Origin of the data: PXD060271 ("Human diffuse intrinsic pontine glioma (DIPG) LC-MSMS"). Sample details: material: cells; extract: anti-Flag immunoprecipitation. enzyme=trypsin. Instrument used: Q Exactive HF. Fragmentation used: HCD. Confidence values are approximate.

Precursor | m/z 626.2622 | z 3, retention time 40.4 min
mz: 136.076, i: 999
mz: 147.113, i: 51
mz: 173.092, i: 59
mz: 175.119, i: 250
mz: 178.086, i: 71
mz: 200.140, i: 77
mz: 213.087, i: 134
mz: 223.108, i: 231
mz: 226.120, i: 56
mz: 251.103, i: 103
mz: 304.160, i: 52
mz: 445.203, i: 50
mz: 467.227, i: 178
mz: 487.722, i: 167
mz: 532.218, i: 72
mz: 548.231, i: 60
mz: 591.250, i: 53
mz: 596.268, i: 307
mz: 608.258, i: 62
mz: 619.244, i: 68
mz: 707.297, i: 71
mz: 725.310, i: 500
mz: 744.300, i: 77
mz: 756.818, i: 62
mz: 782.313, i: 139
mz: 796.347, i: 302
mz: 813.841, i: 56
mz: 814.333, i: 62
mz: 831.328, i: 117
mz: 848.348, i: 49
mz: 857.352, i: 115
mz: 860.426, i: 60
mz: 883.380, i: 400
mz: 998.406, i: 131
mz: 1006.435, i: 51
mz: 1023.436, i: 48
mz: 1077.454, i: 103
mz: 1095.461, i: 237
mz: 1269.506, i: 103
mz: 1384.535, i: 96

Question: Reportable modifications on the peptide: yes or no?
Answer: Yes, namely propionamide on C6.

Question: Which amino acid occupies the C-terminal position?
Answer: Arginine, R.

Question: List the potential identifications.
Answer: YSNKDC[Propionamide]PDSAEEYER
Match probability: 0.90

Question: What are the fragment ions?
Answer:
  136.076 Imm-Y
  175.119 y1
  213.087 internal-PD
  223.108 a2
  251.103 b2
  304.160 y2
  445.203 internal-SNKD
  467.227 y3
  532.218 internal-NKDC[Propionamide]
  548.231 y9 2+
  596.268 y4
  707.297 y5-H2O
  725.310 y5
  756.818 y12 2+
  782.313 b6
  796.347 y6
  813.841 y13 2+
  848.348 y14-H2O 2+
  857.352 y14 2+
  883.380 y7
  998.406 y8
  1077.454 y9-H2O
  1095.461 y9
  1269.506 y10
  1384.535 y11

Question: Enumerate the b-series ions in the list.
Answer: b2 and b6.

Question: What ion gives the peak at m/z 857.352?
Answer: The peak at m/z 857.352 is y14 2+: the last 14 residues (SNKDCPDSAEEYER), charge 2+.